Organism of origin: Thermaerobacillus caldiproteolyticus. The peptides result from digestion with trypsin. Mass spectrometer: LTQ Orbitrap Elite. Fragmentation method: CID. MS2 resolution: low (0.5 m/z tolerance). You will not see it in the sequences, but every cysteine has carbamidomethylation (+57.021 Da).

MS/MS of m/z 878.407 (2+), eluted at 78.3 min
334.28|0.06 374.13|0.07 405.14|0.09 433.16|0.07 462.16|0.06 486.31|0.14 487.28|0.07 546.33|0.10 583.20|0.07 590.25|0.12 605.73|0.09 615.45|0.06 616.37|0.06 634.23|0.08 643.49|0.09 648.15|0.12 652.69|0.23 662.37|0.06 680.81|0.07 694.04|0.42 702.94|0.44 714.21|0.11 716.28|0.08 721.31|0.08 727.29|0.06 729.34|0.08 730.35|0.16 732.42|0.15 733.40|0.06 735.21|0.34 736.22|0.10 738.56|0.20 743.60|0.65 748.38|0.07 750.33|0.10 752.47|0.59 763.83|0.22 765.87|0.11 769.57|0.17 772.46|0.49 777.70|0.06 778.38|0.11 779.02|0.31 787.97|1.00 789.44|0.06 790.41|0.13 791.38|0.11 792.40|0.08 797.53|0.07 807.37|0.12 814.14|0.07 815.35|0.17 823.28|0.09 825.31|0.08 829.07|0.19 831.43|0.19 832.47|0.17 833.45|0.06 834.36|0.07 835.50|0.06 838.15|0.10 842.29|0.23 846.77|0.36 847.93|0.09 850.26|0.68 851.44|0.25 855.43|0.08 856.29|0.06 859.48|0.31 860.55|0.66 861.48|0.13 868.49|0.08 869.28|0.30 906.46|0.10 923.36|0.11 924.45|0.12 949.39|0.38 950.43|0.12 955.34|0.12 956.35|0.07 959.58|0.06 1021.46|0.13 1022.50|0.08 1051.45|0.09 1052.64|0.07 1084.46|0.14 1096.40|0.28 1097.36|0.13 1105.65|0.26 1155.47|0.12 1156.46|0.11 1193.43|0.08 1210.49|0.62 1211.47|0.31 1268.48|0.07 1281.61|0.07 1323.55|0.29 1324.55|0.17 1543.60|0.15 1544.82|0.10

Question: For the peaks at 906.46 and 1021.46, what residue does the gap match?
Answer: Observed difference: 115.00. Matching residue: aspartate (D). Residue mass: 115.03.

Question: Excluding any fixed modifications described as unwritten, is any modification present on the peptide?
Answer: Yes, as follows: oxidation on M7.

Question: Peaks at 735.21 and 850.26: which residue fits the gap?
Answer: It works out to 115.05, which fits aspartate (D) (residue mass 115.03).

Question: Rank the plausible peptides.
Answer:
- VIGYLNM(+15.99)VDSGEEDAK	secure

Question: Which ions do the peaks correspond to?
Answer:
  405.14 a4+
  433.16 b4+
  462.16 y4+
  546.33 b5+
  605.73 y11++
  648.15 y6+
  662.37 y12++
  735.21 y7+
  736.22 y7+ 13C
  743.60 y13++
  772.46 y14++
  789.44 b7-H2O+
  790.41 b7-NH3+
  807.37 b7+
  829.07 y15++
  850.26 y8+
  851.44 y8+ 13C
  869.28 prec-H2O++
  906.46 b8+
  949.39 y9+
  950.43 y9+ 13C
  1021.46 b9+
  1022.50 b9+ 13C
  1096.40 y10+
  1097.36 y10+ 13C
  1193.43 y11-NH3+
  1210.49 y11+
  1211.47 y11+ 13C
  1323.55 y12+
  1324.55 y12+ 13C
  1543.60 y14+

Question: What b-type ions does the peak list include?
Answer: b4, b5, b7, b8 and b9.